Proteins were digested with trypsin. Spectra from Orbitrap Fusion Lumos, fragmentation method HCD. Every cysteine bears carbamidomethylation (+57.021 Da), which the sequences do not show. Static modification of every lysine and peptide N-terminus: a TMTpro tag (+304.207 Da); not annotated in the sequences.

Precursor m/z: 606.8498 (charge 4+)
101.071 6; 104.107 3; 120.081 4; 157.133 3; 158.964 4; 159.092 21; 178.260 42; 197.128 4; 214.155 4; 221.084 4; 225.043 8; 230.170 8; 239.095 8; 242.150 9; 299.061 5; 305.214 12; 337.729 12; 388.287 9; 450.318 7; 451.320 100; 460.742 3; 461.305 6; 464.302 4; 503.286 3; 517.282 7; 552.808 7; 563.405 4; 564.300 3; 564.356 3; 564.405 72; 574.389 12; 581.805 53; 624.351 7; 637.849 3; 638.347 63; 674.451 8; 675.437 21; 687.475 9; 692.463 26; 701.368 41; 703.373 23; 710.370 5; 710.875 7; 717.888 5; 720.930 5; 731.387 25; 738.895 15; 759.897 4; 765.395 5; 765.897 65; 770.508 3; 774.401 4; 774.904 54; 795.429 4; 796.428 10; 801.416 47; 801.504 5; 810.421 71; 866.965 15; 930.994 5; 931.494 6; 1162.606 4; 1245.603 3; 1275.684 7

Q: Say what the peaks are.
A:
451.320,y1
564.405,y2
692.463,y3
564.300,b3
460.742,b6 2+
517.282,b7 2+
1162.606,b8
581.805,b8 2+
1275.684,b9
638.347,b9 2+
731.387,b10 2+
774.904,b11 2+
810.421,b12 2+
866.965,b13 2+
930.994,b14 2+
674.451,y3-H2O
675.437,y3-NH3
703.373,b4-NH3
765.897,b11-H2O 2+
801.416,b12-H2O 2+
214.155,LQ-CO internal
242.150,LQ internal
101.071,immonium Q
159.092,immonium W
305.214,cleaved tag
931.494,b14 2+ isotope

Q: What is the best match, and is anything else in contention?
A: SGDREALELWSALQLK, 99%

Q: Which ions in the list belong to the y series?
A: y1, y2 and y3.

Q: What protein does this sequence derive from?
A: Ketosamine-3-kinase (Fn3krp, Q8K274), residues 184 to 199.